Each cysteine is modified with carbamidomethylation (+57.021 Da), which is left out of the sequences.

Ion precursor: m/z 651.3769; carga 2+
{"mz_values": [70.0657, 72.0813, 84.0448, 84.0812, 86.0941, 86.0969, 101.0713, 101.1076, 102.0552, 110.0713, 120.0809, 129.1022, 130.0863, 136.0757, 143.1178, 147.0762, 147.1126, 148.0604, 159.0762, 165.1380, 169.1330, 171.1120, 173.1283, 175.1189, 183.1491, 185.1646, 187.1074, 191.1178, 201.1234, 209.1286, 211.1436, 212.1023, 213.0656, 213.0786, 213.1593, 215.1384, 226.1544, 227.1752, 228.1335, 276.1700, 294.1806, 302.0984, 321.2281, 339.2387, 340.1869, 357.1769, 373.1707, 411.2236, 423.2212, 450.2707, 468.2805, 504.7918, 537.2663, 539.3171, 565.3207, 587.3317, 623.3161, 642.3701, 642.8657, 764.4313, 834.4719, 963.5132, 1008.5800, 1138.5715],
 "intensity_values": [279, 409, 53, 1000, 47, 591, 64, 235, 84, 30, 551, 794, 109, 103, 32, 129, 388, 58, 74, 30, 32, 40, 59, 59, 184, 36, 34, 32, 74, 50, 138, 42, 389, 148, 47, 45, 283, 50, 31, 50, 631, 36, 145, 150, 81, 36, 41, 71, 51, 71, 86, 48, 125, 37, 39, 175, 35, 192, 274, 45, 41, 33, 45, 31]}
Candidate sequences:
#1 KPIEAILNEFK (prob. 0.99)
Theoretical neutral mass: 1300.7391 Da; Precursor error: +0.1 ppm; Intensity explained: 76%; Bonds covered: 9 of 10; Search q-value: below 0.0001; Source protein: 2-oxoglutarate dehydrogenase, mitochondrial (CNAG_03674, J9VKN8); Location: 323-333; Taxon: Cryptococcus neoformans
Peaks accounted for: 70.07 [immonium P], 84.04 [immonium E-H2O], 84.08 [immonium K-NH3], 86.10 [immonium L/I], 101.11 [a1], 102.06 [immonium E], 120.08 [immonium F], 129.10 [y1-H2O], 130.09 [y1-NH3], 147.11 [y1], 183.15 [int(PI-CO)], 209.13 [b2-NH3], 211.14 [int(PI)], 226.15 [b2], 227.18 [int(IL)], 228.13 [int(LN)], 276.17 [y2-H2O], 294.18 [y2], 321.23 [b3-H2O], 339.24 [b3], 340.19 [int(PIE)], 357.18 [int(LNE)], 411.22 [int(PIEA)], 423.22 [y3], 450.27 [b4-H2O], 468.28 [b4], 504.79 [b9++], 537.27 [y4], 539.32 [b5], 587.33 [y10++], 642.37 [precursor-H2O++], 642.87 [precursor-NH3++], 834.47 [y7], 963.51 [y8], 1008.58 [b9]

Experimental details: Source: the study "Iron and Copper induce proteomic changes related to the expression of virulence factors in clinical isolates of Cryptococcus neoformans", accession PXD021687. Species sampled: Cryptococcus neoformans VNI. Recorded for this sample: strain: clinical isolate 2807 (VNI); material: cytoplasmic protein extract of yeast cells; medium: minimal medium. The protein sample was treated with trypsin for digestion. Spectra were acquired on Q Exactive HF.